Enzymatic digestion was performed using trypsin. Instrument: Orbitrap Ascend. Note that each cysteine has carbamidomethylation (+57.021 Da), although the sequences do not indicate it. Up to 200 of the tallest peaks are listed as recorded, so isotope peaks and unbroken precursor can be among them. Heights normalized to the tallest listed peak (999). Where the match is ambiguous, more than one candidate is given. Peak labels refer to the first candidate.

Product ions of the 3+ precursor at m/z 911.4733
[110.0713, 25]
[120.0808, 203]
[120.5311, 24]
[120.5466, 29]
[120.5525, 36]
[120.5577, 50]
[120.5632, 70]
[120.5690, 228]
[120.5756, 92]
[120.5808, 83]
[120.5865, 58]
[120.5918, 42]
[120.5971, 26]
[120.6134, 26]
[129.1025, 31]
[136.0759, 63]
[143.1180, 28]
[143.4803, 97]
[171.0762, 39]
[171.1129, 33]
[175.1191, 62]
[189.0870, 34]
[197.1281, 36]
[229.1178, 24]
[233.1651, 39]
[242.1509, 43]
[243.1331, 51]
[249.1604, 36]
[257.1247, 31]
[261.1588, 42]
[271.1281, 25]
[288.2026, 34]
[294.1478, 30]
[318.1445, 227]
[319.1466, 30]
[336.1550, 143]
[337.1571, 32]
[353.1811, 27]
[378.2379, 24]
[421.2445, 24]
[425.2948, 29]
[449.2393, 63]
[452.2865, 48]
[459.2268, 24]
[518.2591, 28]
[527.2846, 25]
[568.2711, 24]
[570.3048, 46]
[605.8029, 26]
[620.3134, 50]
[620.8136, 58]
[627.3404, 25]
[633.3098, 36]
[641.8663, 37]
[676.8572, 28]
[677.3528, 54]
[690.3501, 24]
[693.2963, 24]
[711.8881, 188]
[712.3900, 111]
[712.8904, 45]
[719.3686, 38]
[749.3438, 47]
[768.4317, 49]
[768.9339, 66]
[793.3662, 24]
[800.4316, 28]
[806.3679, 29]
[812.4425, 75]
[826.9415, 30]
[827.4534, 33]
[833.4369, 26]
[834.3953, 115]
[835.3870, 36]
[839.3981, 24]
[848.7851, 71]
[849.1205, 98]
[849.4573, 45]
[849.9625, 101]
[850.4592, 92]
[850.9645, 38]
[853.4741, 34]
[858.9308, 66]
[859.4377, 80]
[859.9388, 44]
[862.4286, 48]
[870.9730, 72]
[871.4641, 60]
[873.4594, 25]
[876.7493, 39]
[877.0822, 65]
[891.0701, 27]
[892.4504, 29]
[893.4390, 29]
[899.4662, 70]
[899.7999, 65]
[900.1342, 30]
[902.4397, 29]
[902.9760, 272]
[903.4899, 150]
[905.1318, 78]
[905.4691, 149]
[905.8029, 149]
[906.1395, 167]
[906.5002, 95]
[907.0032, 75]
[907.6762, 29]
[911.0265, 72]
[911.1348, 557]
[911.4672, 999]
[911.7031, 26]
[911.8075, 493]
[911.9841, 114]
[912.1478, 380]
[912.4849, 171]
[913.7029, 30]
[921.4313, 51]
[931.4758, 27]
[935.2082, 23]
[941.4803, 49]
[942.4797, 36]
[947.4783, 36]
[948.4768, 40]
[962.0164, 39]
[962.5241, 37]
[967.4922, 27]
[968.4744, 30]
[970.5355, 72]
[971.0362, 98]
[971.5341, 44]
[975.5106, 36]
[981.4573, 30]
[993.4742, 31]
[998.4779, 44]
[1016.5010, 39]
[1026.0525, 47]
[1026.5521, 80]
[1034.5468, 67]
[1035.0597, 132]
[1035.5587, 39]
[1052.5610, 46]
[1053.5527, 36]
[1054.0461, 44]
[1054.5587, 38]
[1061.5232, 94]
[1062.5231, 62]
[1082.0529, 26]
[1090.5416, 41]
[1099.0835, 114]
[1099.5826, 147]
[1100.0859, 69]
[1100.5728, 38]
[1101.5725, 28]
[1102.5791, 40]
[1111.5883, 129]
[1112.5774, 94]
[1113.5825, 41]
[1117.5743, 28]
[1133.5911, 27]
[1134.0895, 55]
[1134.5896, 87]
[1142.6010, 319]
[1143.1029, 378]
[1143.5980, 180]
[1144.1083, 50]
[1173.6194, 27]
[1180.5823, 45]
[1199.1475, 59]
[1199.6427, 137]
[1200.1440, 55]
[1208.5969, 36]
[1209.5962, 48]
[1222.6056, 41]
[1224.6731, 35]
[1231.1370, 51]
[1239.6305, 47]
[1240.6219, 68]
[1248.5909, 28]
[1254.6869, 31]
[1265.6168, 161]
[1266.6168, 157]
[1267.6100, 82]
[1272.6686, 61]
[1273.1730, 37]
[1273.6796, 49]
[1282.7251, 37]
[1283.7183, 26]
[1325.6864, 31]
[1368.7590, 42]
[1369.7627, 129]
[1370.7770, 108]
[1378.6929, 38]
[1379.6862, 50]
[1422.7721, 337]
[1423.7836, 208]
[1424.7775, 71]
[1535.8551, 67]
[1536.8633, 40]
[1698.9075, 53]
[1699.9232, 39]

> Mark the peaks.
570.3048: y5, 812.4425: y7 +NK, 941.4803: y8 +E, 1111.5883: y10 +GI, 1224.6731: y11 +L, 1422.7721: y13 +PT, 711.8881: y13++, 1535.8551: y14 +L, 768.4317: y14++, 1698.9075: y15 +Y, 849.9625: y15++, 906.5002: y16++ +L, 970.5355: y17++ +Q, 1099.0835: y19++ +EQ, 1142.6010: y20++ +S, 1272.6686: y22++ +FL, 848.7851: y22+++, 189.0870: b2 +ST, 336.1550: b3 +F, 449.2393: b4 +L, 793.3662: b7 +SEQ, 921.4313: b8 +Q, 962.0164: y17-NH3++, 1026.0525: y18-NH3++, 1133.5911: y20-H2O++, 1134.0895: y20-NH3++, 171.0762: b2-H2O, 318.1445: b3-H2O, 518.2591: b5-H2O, 1016.5010: b9-H2O, 421.2445: a4, 893.4390: a8, 905.4691: parent-H2O+++, 143.1180: int LG-CO, 171.1129: int LG, 233.1651: int FL-CO, 242.1509: int QL, 243.1331: int IE, 257.1247: int QQ, 261.1588: int FL, 110.0713: imm(H), 120.0808: imm(F), 136.0759: imm(Y), 319.1466: b3-H2O 13C, 337.1571: b3 13C, 712.3900: y13++ 13C, 712.8904: y13++ 13C2, 768.9339: y14++ 13C, 849.1205: y22+++ 13C, 849.4573: y22+++ 13C2, 850.4592: y15++ 13C, 850.9645: y15++ 13C2, 905.8029: parent-H2O+++ 13C, 906.1395: parent-H2O+++ 13C2, 907.0032: y16++ 13C, 942.4797: y8 13C, 962.5241: y17-NH3++ 13C, 971.0362: y17++ 13C, 971.5341: y17++ 13C2, 1026.5521: y18-NH3++ 13C, 1099.5826: y19++ 13C, 1100.0859: y19++ 13C2, 1134.5896: y20-NH3++ 13C, 1143.1029: y20++ 13C, 1143.5980: y20++ 13C2, 1144.1083: y20++ 13C3, 1273.1730: y22++ 13C, 1273.6796: y22++ 13C2, 1423.7836: y13 13C, 1424.7775: y13 13C2, 1536.8633: y14 13C, 1699.9232: y15 13C

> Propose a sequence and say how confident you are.
STFLSEQQLYLPTLGIENKPHVAF
ID confidence: 0.90